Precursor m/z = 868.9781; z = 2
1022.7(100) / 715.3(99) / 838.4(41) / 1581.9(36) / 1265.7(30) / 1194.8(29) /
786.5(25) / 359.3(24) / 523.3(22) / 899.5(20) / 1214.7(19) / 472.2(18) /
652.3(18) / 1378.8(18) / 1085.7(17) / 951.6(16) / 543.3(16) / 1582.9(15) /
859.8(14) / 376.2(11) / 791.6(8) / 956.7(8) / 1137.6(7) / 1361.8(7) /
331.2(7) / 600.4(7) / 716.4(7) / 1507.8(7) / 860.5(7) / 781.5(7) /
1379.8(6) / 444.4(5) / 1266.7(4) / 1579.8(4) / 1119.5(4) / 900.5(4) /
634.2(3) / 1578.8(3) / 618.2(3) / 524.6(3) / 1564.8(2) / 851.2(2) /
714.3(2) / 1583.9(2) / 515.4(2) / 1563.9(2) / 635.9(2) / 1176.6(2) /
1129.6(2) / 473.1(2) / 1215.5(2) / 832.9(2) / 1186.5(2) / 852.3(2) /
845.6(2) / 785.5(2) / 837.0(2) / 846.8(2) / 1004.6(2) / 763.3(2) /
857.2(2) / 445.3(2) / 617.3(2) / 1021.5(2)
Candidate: [TMT6plex]-EIAGDALGEEFK[TMT6plex], 0.99
Molecular formula: C72[13C]8H127N15[15N]2O25 | Theoretical neutral mass: 1735.9398 Da | Precursor mass error: +1.1 ppm | Share of listed intensity explained: 82% | Backbone bonds with an ion: 11 of 11 | Species: Paratrimastix pyriformis | Observed mass: 1735.942 Da | Termini: one end was not made by the enzyme
Peak assignments: 331.2 = a1; 359.3 = b1; 376.2 = y1; 444.4 = a2; 472.2 = b2; 473.1 = b2 isotope; 515.4 = a3; 523.3 = y2; 543.3 = b3; 600.4 = b4; 652.3 = y3; 715.3 = b5; 716.4 = b5 isotope; 781.5 = y4; 786.5 = b6; 838.4 = y5; 859.8 = p-H2O(2+); 899.5 = b7; 900.5 = b7 isotope; 951.6 = y6; 956.7 = b8; 1004.6 = y7-H2O; 1022.7 = y7; 1085.7 = b9; 1119.5 = y8-H2O; 1137.6 = y8; 1176.6 = y9-H2O; 1194.8 = y9; 1214.7 = b10; 1215.5 = b10 isotope; 1265.7 = y10; 1266.7 = y10 isotope; 1378.8 = y11; 1379.8 = y11 isotope

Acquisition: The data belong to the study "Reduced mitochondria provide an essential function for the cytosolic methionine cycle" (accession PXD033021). In terms of species, the sample is from Paratrimastix pyriformis. Protein digestion was performed with trypsin. Acquired on Orbitrap Fusion with CID. The fragment scans are low resolution (about ±0.5 m/z).